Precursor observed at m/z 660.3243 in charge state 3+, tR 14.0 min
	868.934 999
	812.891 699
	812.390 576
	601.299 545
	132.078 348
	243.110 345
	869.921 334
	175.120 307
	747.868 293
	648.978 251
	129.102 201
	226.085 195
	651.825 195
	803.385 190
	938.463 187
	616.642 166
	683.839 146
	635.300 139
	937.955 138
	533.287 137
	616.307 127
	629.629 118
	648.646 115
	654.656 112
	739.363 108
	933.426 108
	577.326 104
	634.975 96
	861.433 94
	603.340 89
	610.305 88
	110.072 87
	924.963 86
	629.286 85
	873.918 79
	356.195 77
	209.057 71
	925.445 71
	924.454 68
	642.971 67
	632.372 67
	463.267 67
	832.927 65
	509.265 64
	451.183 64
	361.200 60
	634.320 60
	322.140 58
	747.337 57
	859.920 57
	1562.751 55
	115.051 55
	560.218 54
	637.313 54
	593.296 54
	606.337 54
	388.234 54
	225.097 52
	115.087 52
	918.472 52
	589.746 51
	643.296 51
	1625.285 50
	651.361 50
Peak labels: [(110.072, "immonium H"), (175.120, "y1"), (225.097, "b2-H2O"), (226.085, "b2-NH3"), (243.110, "b2"), (356.195, "b3"), (509.265, "y7(2+)"), (601.299, "y8-H2O(2+)"), (603.340, "y4"), (610.305, "y8(2+)"), (635.300, "internal-FW[Oxidation]RE"), (654.656, "prec-NH3(3+)"), (683.839, "y9(2+)"), (739.363, "y10-NH3(2+)"), (747.868, "y10(2+)"), (803.385, "y11-H2O(2+)"), (812.390, "y11(2+)"), (812.891, "y11(2+)+i"), (859.920, "y12-H2O(2+)"), (861.433, "y6"), (868.934, "y12(2+)"), (924.454, "y13-NH3(2+)"), (924.963, "y13-NH3(2+)+i")]
Best candidate: NQLEQFW[Oxidation]REEHYKR, 0.90
Formula: C88H127N27O26
Theoretical neutral mass: 1977.9446 Da
Error: +3.3 ppm
Explained intensity: 56%
Backbone bonds with an ion: 9 of 13
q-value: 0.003
Precursor neutral mass: 1977.951 Da

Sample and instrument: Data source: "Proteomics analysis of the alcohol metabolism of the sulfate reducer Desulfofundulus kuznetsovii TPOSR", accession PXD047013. Sampled organism(s): Desulfofundulus sp. TPOSR. Sample conditions: strain: TPOSR (DSM 110707); genome: GCF_011393055.1; material: cells; treatment: lactate (20 mM) as electron donor; time: mid-exponential phase. The protease here was trypsin. The instrument was Orbitrap Exploris 480, and the fragmentation method was HCD.